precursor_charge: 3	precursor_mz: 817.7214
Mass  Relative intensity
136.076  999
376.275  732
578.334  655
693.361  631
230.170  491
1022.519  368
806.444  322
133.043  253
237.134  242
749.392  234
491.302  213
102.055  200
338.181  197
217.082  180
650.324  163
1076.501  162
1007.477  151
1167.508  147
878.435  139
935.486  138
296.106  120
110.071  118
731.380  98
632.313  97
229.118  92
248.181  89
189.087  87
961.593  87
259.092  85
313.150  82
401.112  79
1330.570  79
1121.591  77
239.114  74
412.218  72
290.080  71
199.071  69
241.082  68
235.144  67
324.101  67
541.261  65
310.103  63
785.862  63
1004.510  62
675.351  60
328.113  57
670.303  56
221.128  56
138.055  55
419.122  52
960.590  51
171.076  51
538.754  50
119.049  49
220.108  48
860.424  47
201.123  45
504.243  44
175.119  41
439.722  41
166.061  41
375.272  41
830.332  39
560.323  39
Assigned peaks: 136.076: Imm-Y | 376.275: y1 | 578.334: y3 | 693.361: y4 | 230.170: intact tag | 1022.519: y7 | 806.444: y5 | 133.043: Imm-C(cam) | 237.134: b2 | 749.392: b8 | 491.302: y2 | 102.055: Imm-E | 338.181: b3 | 217.082: internal-SE | 650.324: b7 | 1007.477: b10 | 1167.508: b11 | 878.435: b9 | 935.486: y6 | 296.106: internal-C(cam)Y-CO | 110.071: Imm-H | 731.380: b8-H2O | 632.313: b7-H2O | 229.118: internal-VE | 189.087: internal-SE-CO | 259.092: internal-EE | 313.150: internal-PSGA | 401.112: internal-EEC(cam)-H2O | 1330.570: b12 | 1121.591: y8 | 239.114: internal-HT | 412.218: internal-PSGAV | 290.080: internal-EC(cam) | 199.071: internal-SE-H2O | 241.082: internal-EE-H2O | 324.101: internal-C(cam)Y | 541.261: internal-PSGAVE | 1004.510: y7-H2O | 675.351: y4-H2O | 419.122: internal-EEC(cam) | 860.424: b9-H2O | 201.123: internal-VE-CO | 504.243: b10^2 | 439.722: b9^2 | 560.323: y3-H2O
Top candidate: VHTPSGAVEEC(cam)YVSELDSDK(tmt) (secure)
Elemental formula: C101[13C]4H164N25[15N]O39S
Theoretical neutral mass: 2450.1474 Da
Share of listed intensity explained: 88%
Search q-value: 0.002
From protein: Filamin-C (Flnc, Q8VHX6)
Residues: 2445-2464
Measured neutral mass: 2450.142 Da

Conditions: The sample analysed here came from Mus musculus. Digestion enzyme: trypsin. Fragmentation was carried out by HCD, with Q Exactive as the instrument.